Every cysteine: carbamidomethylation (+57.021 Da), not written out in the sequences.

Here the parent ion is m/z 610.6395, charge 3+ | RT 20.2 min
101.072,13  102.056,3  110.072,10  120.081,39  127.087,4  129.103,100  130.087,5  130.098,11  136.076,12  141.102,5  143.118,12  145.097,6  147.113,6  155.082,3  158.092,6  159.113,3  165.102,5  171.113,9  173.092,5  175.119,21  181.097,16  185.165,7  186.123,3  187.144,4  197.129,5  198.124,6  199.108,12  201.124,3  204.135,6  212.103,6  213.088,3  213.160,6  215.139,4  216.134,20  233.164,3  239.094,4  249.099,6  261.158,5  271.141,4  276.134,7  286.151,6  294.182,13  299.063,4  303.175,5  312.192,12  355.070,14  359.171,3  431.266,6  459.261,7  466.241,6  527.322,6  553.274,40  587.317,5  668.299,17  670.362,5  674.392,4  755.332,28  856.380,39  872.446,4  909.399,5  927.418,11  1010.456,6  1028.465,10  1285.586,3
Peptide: SKPTLFQTATSDSYQR (0.99)
Formula: C79H124N22O28; Calculated mass: 1828.8955 Da; Precursor error: +0.6 ppm; Bonds covered: 12 of 15; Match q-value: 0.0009; Precursor neutral mass: 1828.897 Da
Annotation:
* 553.274 = y4
* 120.081 = F immonium
* 856.380 = y7
* 755.332 = y6
* 175.119 = y1
* 216.134 = b2
* 668.299 = y5
* 294.182 = PTL-H2O internal
* 101.072 = Q immonium
* 312.192 = PTL internal
* 199.108 = b2-NH3
* 136.076 = Y immonium
* 927.418 = y8
* 1028.465 = y9
* 459.261 = PTLF internal
* 276.134 = FQ internal
* 527.322 = b5
* 198.124 = b2-H2O
* 145.097 = TA-CO internal
* 286.151 = y2-NH3
* 1010.456 = y9-H2O
* 466.241 = y3
* 158.092 = y1-NH3
* 173.092 = TA internal
* 303.175 = y2
* 261.158 = LF internal
* 587.317 = PTLFQ internal
* 909.399 = y8-H2O
* 197.129 = TL-H2O internal
* 187.144 = TL-CO internal
* 674.392 = b6
* 215.139 = TL internal
* 155.082 = TA-H2O internal
* 1285.586 = y11-H2O
* 233.164 = LF-CO internal

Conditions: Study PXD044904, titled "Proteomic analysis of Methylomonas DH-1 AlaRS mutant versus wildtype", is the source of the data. The origin of the sample is Methylomonas sp. Conditions of this sample: strain: DH-1; material: cells; medium: nitrate mineral salts medium with 20% methane. The proteins underwent trypsin digestion. The instrument in this experiment was Q Exactive Plus; ions were fragmented by HCD.